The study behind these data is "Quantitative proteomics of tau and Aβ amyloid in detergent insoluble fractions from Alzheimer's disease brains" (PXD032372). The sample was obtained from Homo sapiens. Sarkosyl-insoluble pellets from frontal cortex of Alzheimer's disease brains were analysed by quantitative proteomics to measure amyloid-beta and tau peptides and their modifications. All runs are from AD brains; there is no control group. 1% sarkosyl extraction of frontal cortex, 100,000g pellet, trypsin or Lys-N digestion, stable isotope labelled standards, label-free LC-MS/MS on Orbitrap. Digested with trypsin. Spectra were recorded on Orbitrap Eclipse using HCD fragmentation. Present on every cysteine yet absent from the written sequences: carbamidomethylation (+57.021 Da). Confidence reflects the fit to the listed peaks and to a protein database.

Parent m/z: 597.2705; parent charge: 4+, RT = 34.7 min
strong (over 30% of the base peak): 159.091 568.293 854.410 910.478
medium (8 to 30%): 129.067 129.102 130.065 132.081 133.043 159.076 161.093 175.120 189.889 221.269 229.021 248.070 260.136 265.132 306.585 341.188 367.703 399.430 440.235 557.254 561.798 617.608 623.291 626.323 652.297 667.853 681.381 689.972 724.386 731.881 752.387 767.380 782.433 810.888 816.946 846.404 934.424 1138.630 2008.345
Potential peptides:
1) GSWTSCSSGSHDNIQTIQHQR [0.99]
Modified residues: only the fixed ones | Error: +0.5 ppm | Share of listed intensity explained: 54% | Protein match: Rap guanine nucleotide exchange factor 2 (RAPGEF2, Q9Y4G8) | Protein's organism: Homo sapiens | Measured neutral mass: 2385.053 Da | Residues the ladder does not order: G1-T4, G9-I14, H19-Q20
What each peak is:
133.043 → immonium C(cam)
159.091 → immonium W
175.120 → y(1)+
248.070 → internal SC
341.188 → y(5)++
440.235 → y(3)+
568.293 → y(4)+
623.291 → y(16)+++
652.297 → y(17)+++
681.381 → y(5)+
767.380 → y(13)++
782.433 → y(6)+
810.888 → y(14)++
854.410 → y(15)++
910.478 → y(7)+
934.424 → y(16)++